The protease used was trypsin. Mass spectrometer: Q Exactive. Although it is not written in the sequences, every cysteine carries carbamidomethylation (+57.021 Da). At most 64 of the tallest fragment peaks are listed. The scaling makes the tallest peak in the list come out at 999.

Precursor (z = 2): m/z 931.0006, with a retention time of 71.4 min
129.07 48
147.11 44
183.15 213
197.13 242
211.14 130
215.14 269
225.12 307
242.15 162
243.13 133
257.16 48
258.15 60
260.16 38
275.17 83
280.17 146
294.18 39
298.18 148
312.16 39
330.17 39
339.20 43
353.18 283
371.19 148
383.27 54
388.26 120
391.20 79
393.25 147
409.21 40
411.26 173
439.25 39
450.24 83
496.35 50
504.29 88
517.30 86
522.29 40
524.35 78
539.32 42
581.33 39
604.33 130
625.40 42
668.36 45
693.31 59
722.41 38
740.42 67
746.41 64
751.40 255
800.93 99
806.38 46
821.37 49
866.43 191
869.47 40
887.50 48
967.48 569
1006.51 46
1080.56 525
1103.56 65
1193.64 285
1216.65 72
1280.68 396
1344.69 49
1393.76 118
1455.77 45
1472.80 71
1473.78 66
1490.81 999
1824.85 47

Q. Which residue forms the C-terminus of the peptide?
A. Lysine, symbol K.

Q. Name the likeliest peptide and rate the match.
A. ELQPLSLITDFSELQK
Match confidence: near certain
Other candidates: none in contention

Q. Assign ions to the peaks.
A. 147.11 y1, 183.15 int. PL-CO, 211.14 int. PL, 215.14 a2, 225.12 b2-H2O, 242.15 int. LQ, 243.13 b2, 257.16 y2-H2O, 258.15 y2-NH3, 275.17 y2, 280.17 int. PLS-H2O, 298.18 int. PLS, 312.16 int. ITD-H2O, 330.17 int. ITD, 339.20 int. LQP, 353.18 b3-H2O, 371.19 b3, 388.26 y3, 411.26 int. PLSL, 450.24 b4-H2O, 517.30 y4, 524.35 int. PLSLI, 581.33 b5, 604.33 y5, 625.40 int. PLSLIT, 668.36 b6, 751.40 y6, 800.93 y14-H2O++, 866.43 y7, 967.48 y8, 1080.56 y9, 1193.64 y10, 1280.68 y11, 1344.69 b12, 1393.76 y12, 1472.80 y13-H2O, 1473.78 y13-NH3, 1490.81 y13

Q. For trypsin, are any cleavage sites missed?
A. No site was missed.

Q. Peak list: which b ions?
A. b2, b3, b5, b6 and b12.

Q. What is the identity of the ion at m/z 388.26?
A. The peak at m/z 388.26 comes from y3, that is, the last 3 residues (LQK), charge 1+.

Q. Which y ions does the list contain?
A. y1, y2, y3, y4, y5, y6, y7, y8, y9, y10, y11, y12 and y13.